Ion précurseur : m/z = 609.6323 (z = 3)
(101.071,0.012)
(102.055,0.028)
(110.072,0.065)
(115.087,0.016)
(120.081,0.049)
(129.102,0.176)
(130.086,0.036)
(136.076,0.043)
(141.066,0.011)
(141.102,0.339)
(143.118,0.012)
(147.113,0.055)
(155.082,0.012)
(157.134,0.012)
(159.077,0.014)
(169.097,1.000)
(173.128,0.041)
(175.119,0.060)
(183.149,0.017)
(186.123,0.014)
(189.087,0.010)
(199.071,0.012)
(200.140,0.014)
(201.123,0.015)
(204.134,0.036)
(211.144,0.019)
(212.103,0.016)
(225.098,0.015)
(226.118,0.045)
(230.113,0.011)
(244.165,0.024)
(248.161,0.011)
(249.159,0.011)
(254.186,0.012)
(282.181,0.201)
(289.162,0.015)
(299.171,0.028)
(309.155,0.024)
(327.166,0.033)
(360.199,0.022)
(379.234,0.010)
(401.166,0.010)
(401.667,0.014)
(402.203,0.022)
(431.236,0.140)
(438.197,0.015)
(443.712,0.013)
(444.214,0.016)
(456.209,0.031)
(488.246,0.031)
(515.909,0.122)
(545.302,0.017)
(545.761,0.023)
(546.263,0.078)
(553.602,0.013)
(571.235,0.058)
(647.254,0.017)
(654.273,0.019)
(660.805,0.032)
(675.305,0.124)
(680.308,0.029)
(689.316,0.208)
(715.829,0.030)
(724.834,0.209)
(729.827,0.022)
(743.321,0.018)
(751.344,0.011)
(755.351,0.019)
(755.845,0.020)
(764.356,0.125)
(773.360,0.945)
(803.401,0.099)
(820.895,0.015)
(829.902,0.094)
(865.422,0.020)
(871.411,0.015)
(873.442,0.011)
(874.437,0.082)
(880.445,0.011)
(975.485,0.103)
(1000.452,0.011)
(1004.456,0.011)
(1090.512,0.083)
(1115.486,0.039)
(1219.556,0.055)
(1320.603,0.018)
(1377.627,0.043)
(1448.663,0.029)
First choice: PALPAGTEDTAKEDAANR
Probability: 99%
Elemental formula: C75H123N23O30
Mass error: -3.0 ppm
Measured neutral mass: 1825.875 Da
Residues the ladder does not order: none
Annotated peaks:
175.119  y1
289.162  y2
360.199  y3
431.236  y4
546.263  y5
675.305  y6
803.401  y7
402.203  y7^2+
874.437  y8
975.485  y9
488.246  y9^2+
1090.512  y10
545.761  y10^2+
1219.556  y11
1320.603  y12
660.805  y12^2+
1377.627  y13
689.316  y13^2+
1448.663  y14
724.834  y14^2+
773.360  y15^2+
515.909  y15^3+
829.902  y16^2+
553.602  y16^3+
865.422  y17^2+
169.097  b2
282.181  b3
379.234  b4
680.308  y13-H2O^2+
715.829  y14-H2O^2+
764.356  y15-H2O^2+
820.895  y16-H2O^2+
141.102  a2
254.186  a3
141.066  internal GT-H2O
159.077  internal GT
183.149  internal LP-CO
200.140  internal AK
211.144  internal LP
212.103  internal AGT-H2O
226.118  internal PAG
230.113  internal AGT
327.166  internal PAGT
456.209  internal PAGTE
571.235  internal PAGTED
102.055  immonium E

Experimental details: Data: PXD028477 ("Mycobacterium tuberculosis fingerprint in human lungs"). Species listed for the study: Homo sapiens and Mycobacterium tuberculosis H37Rv. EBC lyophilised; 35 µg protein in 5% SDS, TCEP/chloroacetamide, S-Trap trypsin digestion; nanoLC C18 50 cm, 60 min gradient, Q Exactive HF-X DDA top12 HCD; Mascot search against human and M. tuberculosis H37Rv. Experimental condition: material: exhaled breath condensate; extract: total protein, trypsin digest. Enzyme used for proteolysis: trypsin. Instrument = Q Exactive HF-X.